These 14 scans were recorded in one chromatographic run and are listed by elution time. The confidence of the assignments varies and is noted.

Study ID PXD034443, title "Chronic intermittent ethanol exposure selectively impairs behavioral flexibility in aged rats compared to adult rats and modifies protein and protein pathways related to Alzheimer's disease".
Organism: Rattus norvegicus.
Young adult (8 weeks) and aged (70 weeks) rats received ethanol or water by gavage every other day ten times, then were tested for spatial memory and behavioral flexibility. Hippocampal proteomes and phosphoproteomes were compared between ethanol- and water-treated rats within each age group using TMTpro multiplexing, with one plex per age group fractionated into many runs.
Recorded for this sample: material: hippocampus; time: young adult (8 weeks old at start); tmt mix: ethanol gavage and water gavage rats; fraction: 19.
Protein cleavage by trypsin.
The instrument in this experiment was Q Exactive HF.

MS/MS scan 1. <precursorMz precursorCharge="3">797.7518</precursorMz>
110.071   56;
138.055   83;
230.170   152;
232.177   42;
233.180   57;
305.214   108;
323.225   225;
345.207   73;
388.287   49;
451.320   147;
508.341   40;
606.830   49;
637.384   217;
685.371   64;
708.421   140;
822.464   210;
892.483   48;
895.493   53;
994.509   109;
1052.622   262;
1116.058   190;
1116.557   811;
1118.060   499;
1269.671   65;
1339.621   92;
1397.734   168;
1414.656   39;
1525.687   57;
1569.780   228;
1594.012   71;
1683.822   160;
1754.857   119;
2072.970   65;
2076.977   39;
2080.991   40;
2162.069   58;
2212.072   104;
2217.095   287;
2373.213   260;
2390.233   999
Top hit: [TMTpro]-EK[TMTpro]ADC[Carbamidomethyl]GQGDNAGEK[TMTpro] (prob. 0.99)
Fragment assignments: 1052.622 = b4 | 1569.780 = b9 | 637.384 = y3 | 822.464 = y5 | 1397.734 = b7 | 1683.822 = b10 | 451.320 = y1 | 708.421 = y4 | 1754.857 = b11 | 994.509 = y7 | 305.214 = whole tag | 1339.621 = y10 | 1269.671 = b6 | 1525.687 = y12 | 606.830 = b5^2+

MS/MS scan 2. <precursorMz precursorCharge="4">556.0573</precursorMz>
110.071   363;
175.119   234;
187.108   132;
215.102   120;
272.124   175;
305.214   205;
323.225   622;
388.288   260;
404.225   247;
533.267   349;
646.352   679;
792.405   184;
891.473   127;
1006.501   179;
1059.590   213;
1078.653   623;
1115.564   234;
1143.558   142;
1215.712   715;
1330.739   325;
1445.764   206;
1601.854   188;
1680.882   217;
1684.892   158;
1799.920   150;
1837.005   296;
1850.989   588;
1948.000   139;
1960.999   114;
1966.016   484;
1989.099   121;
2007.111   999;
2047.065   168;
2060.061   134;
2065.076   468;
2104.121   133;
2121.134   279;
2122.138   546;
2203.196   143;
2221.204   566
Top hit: [TMTpro]-VDGLSDDHK[TMTpro]IETQR (prob. 0.99)
Fragment assignments: 1215.712 = y7 | 646.352 = y5 | 1078.653 = y6 | 2221.204 = precursor | 110.071 = immonium H | 533.267 = y4 | 1330.739 = y8 | 404.225 = y3 | 175.119 = y1 | 1115.564 = a8 | 1445.764 = y9 | 305.214 = whole tag | 1006.501 = b7 | 1684.892 = y12-H2O | 1799.920 = y13-H2O | 1143.558 = b8 | 891.473 = b6

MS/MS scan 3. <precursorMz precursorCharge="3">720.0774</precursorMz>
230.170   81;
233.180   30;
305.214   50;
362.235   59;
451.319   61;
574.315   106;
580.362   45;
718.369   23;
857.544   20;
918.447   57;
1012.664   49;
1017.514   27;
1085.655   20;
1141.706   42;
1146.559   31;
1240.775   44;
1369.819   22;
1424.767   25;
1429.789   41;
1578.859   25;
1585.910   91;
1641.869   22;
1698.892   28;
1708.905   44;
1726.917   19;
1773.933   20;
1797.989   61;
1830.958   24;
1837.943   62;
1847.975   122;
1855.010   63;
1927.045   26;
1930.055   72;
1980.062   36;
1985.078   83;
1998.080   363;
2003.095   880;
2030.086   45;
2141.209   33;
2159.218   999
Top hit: [TMTpro]-GPDSGAEVEK[TMTpro]EK[TMTpro] (prob. 0.90)
Fragment assignments: 574.315 = b3 | 451.319 = y1 | 362.235 = b1 | 918.447 = b7 | 305.214 = whole tag | 1012.664 = y3 | 580.362 = y2 | 1240.775 = y5 | 1141.706 = y4 | 1146.559 = b9 | 1017.514 = b8 | 1578.859 = b10 | 718.369 = b5 | 1369.819 = y6

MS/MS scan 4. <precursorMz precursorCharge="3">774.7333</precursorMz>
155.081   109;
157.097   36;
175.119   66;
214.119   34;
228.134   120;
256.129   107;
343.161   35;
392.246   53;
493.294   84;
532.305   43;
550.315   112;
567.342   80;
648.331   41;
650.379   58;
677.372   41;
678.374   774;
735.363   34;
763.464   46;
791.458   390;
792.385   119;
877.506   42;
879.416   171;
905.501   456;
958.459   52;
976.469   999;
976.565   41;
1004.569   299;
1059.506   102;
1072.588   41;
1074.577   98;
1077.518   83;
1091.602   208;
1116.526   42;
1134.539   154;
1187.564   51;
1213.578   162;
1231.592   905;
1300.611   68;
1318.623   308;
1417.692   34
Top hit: [TMTpro]-STGQLNVSPGTPSGSTATAER (prob. 0.99)
Fragment assignments: 976.469 = y10 | 1231.592 = y13 | 678.374 = b4 | 905.501 = b6 | 791.458 = b5 | 1318.623 = y14 | 1004.569 = b7 | 1091.602 = b8 | 879.416 = y9 | 1213.578 = y13-H2O | 1134.539 = y12 | 228.134 = LN internal | 792.385 = y8 | 550.315 = b3 | 155.081 = PG internal | 256.129 = PGT internal | 1059.506 = y11-H2O | 1074.577 = b8-NH3 | 493.294 = b2 | 1077.518 = y11 | 1300.611 = y14-H2O | 175.119 = y1 | 650.379 = a4 | 392.246 = b1 | 958.459 = y10-H2O | 763.464 = a5 | 532.305 = b3-H2O | 1116.526 = y12-H2O | 877.506 = a6 | 648.331 = y6 | 343.161 = SPGT internal | 1417.692 = y15 | 214.119 = NV internal | 735.363 = y7

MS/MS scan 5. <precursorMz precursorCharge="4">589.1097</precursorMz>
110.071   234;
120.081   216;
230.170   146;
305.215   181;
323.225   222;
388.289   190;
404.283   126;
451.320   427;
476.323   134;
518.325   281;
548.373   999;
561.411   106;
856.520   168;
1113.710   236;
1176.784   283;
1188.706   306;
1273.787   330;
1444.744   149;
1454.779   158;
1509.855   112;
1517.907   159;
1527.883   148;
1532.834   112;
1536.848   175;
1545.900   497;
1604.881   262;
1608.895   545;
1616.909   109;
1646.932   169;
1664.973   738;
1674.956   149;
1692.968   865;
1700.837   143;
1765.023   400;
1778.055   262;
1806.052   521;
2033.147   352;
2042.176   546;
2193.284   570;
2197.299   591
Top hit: [TMTpro]-K[TMTpro]PARPDQGSFLPK[TMTpro] (prob. 0.98)
Fragment assignments: 548.373 = y2 | 1692.968 = b10 | 1664.973 = a10 | 1806.052 = b11 | 1545.900 = b9 | 451.320 = y1 | 1273.787 = b6 | 1778.055 = a11 | 120.081 = immonium F | 305.215 = whole tag | 1517.907 = a9 | 1674.956 = b10-H2O | 1527.883 = b9-H2O | 1616.909 = y12

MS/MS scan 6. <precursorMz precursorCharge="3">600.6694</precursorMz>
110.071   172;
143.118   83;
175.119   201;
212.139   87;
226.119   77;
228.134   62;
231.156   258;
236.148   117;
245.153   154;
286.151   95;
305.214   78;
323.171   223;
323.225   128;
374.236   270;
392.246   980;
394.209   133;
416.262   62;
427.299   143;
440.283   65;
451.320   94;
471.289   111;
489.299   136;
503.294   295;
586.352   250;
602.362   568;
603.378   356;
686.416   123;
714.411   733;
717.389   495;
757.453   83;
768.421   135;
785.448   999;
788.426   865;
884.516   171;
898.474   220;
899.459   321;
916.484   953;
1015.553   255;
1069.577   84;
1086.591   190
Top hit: [TMTpro]-SPPQAVQADVSLQR (prob. 0.99)
Fragment assignments: 785.448 = b5 | 392.246 = b1 | 916.484 = y8 | 788.426 = y7 | 714.411 = b4 | 602.362 = y5 | 717.389 = y6 | 899.459 = y8-NH3 | 503.294 = y4 | 1015.553 = y9 | 586.352 = b3 | 323.171 = PPQ internal | 898.474 = y8-H2O | 175.119 = y1 | 1086.591 = y10 | 884.516 = b6 | 489.299 = b2 | 768.421 = b5-NH3 | 394.209 = PPQA internal | 686.416 = a4 | 471.289 = b2-H2O | 286.151 = y2-NH3 | 757.453 = a5 | 305.214 = whole tag | 226.119 = PQ internal | 228.134 = VQ internal | 416.262 = y3

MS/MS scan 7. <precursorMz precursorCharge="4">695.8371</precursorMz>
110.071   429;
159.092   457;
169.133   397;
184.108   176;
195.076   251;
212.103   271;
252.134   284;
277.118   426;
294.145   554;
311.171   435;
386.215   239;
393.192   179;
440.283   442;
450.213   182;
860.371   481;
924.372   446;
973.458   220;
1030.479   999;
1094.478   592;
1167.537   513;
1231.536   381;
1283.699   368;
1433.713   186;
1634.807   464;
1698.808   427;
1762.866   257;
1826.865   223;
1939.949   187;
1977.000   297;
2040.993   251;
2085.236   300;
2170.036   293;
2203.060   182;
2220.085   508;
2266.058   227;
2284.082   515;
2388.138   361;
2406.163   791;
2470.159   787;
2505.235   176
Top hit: [TMTpro]-NPVWNETLQYHGITEEDM[Oxidation]QR (prob. 0.60); another sequence or form (prob. 0.40)
Fragment assignments: 1030.479 = y9-CH4SO | 1094.478 = y9 | 1167.537 = y10-CH4SO | 860.371 = y14-NH3^2+ | 159.092 = immonium W | 924.372 = y7 | 110.071 = immonium H | 1231.536 = y10 | 386.215 = y3-CH4SO | 973.458 = y8-CH4SO | 450.213 = y3

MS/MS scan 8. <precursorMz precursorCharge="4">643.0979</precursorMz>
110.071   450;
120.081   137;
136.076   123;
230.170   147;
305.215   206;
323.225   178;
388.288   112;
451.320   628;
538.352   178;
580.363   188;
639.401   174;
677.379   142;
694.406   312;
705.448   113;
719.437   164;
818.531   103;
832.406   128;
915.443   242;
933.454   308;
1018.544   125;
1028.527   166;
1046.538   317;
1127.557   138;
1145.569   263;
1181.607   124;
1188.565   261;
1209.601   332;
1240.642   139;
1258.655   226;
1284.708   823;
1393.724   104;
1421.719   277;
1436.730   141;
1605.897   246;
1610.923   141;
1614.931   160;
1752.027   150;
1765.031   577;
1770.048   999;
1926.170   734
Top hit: [Acetyl]-AVPETRPNHTIYINNLNEK[TMTpro] (prob. 0.90)
Fragment assignments: 451.320 = y1 | 110.071 = immonium H | 694.406 = y3 | 1421.719 = b12 | 1145.569 = b10 | 1258.655 = b11 | 305.215 = whole tag | 580.363 = y2 | 677.379 = y14^3+ | 1240.642 = b11-H2O | 1127.557 = b10-H2O | 1018.544 = y6-NH3 | 136.076 = immonium Y | 1393.724 = a12

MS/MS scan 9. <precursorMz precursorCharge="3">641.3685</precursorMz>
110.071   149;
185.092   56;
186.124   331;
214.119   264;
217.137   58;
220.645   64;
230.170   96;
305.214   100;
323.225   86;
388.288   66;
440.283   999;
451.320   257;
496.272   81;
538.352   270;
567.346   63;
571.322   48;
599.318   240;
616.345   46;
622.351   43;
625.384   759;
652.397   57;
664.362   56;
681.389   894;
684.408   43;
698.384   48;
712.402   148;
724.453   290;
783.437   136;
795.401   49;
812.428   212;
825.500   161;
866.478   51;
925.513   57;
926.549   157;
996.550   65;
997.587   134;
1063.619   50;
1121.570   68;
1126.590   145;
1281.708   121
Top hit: [TMTpro]-NVYMLATTVSSK[TMTpro] (prob. 0.99)
Fragment assignments: 681.389 = b3 | 625.384 = y3 | 724.453 = y4 | 538.352 = y2 | 451.320 = y1 | 812.428 = b4 | 825.500 = y5 | 926.549 = y6 | 997.587 = y7 | 305.214 = whole tag | 996.550 = b6 | 925.513 = b5 | 664.362 = b3-NH3 | 795.401 = b4-NH3

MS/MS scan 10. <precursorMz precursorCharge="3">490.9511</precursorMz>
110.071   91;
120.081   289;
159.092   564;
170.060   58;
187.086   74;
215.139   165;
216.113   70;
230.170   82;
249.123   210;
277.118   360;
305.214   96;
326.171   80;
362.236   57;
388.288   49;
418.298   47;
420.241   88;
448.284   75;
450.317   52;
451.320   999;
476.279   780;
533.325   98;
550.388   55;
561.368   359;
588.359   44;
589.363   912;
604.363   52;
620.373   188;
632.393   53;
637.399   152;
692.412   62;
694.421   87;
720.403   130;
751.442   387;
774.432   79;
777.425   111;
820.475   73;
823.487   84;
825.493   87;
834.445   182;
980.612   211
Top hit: [TMTpro]-GNLMGGWK[TMTpro] (prob. 0.99)
Fragment assignments: 451.320 = y1 | 589.363 = b3 | 476.279 = b2 | 159.092 = immonium W | 751.442 = y4 | 561.368 = a3 | 620.373 = y2-NH3 | 834.445 = b6 | 637.399 = y2 | 720.403 = b4 | 777.425 = b5 | 305.214 = whole tag | 694.421 = y3 | 448.284 = a2 | 692.412 = a4 | 362.236 = b1

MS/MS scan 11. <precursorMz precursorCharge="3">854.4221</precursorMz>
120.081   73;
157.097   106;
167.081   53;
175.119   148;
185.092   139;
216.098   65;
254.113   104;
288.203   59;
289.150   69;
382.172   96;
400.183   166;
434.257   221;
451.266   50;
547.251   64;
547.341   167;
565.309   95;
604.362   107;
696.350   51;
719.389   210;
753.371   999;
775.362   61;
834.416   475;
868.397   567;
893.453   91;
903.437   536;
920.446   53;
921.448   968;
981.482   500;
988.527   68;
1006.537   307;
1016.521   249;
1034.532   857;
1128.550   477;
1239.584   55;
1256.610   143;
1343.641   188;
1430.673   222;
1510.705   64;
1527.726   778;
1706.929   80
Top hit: [TMTpro]-ELGDDSLPSSQFLDGMNYLR (prob. 0.99)
Fragment assignments: 753.371 = y6 | 921.448 = b6 | 1034.532 = b7 | 1527.726 = y13 | 868.397 = y7 | 903.437 = b6-H2O | 981.482 = y8 | 1128.550 = y9 | 834.416 = b5 | 1006.537 = a7 | 1016.521 = b7-H2O | 1430.673 = y12 | 434.257 = b1 | 719.389 = b4 | 1343.641 = y11 | 547.341 = b2 | 400.183 = PSSQ internal | 175.119 = y1 | 1256.610 = y10 | 185.092 = PS internal | 604.362 = b3 | 157.097 = PS-CO internal | 565.309 = y4 | 893.453 = a6 | 120.081 = immonium F | 216.098 = SQ internal | 1510.705 = y13-NH3 | 547.251 = PSSQF internal | 288.203 = y2 | 1239.584 = y10-NH3 | 167.081 = PS-H2O internal | 696.350 = y5 | 451.266 = y3

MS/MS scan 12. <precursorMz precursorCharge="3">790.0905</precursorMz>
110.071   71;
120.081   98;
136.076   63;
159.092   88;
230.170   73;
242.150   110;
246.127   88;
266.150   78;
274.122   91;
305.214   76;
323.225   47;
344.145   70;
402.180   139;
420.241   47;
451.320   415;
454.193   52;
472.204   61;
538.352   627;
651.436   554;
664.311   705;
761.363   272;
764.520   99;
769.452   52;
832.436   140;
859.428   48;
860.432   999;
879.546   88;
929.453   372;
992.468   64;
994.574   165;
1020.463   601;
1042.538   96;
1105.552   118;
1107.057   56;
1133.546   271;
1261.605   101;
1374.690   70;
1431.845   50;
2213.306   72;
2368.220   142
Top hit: [TMTpro]-DEDPVC[Carbamidomethyl]LQLDDILSK[TMTpro] (prob. 0.99)
Fragment assignments: 860.432 = b5 | 664.311 = b3 | 538.352 = y2 | 1020.463 = b6 | 651.436 = y3 | 451.320 = y1 | 761.363 = b4 | 1133.546 = b7 | 994.574 = y6 | 832.436 = a5 | 402.180 = C[Carbamidomethyl]LQ internal | 1105.552 = a7 | 242.150 = LQ internal | 1261.605 = b8 | 764.520 = y4 | 274.122 = C[Carbamidomethyl]L internal | 246.127 = C[Carbamidomethyl]L-CO internal | 879.546 = y5 | 305.214 = whole tag | 1374.690 = b9 | 344.145 = LDD internal | 992.468 = a6 | 472.204 = QLDD internal | 420.241 = b1

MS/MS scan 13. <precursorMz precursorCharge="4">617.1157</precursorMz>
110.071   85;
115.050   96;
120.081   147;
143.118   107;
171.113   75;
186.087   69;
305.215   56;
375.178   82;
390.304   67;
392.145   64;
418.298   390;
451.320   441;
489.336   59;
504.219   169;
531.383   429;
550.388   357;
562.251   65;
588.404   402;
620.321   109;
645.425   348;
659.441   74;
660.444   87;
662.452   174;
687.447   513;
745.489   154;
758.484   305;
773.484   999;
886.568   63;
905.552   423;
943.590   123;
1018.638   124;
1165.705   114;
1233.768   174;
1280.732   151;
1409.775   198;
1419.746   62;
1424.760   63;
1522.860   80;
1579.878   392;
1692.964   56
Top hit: [TMTpro]-LLGGQIGLEDFIFAHVK[TMTpro] (prob. 0.90); [TMTpro]-LLGGQLGLEDFIFAHVK[TMTpro] (prob. 0.10)
These differ only by I and L, which have the same mass.
Fragment assignments (top candidate): 773.484 = b5 | 687.447 = y3 | 451.320 = y1 | 531.383 = b2 | 905.552 = y5 | 588.404 = b3 | 1579.878 = y11 | 418.298 = b1 | 550.388 = y2 | 645.425 = b4 | 758.484 = y4 | 1409.775 = y9 | 745.489 = a5 | 1280.732 = y8 | 120.081 = immonium F | 1018.638 = y6 | 943.590 = b7 | 1165.705 = y7 | 143.118 = LG-CO internal | 115.050 = GG internal | 110.071 = immonium H | 1522.860 = y10 | 171.113 = LG internal | 186.087 = GQ internal | 390.304 = a1 | 392.145 = EDF internal | 886.568 = b6 | 1692.964 = y12 | 305.215 = whole tag

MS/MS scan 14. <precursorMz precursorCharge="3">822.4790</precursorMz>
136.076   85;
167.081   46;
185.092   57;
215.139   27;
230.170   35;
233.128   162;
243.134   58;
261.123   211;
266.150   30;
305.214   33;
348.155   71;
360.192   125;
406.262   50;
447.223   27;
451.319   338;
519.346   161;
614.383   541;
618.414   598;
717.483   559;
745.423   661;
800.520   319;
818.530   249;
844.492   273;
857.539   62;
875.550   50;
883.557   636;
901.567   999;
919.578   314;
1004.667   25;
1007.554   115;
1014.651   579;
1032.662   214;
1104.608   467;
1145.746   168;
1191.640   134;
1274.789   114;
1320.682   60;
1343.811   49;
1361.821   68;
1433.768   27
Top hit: [TMTpro]-TIVVTTILESPYVMYK[TMTpro] (prob. 0.99)
Fragment assignments: 901.567 = b6-H2O | 745.423 = y3 | 618.414 = b3 | 1014.651 = b7-H2O | 717.483 = b4 | 614.383 = y2 | 1104.608 = y6 | 451.319 = y1 | 800.520 = b5-H2O | 919.578 = b6 | 844.492 = y4 | 818.530 = b5 | 1032.662 = b7 | 261.123 = PY internal | 1145.746 = b8 | 233.128 = PY-CO internal | 519.346 = b2 | 1191.640 = y7 | 360.192 = PYV internal | 1007.554 = y5 | 1274.789 = b9 | 136.076 = immonium Y | 348.155 = SPY internal | 1361.821 = b10 | 1320.682 = y8 | 243.134 = LE internal | 185.092 = SP internal | 406.262 = b1 | 1343.811 = b10-H2O | 167.081 = SP-H2O internal | 305.214 = whole tag | 1433.768 = y9 | 215.139 = TI internal | 447.223 = SPYV internal | 1004.667 = a7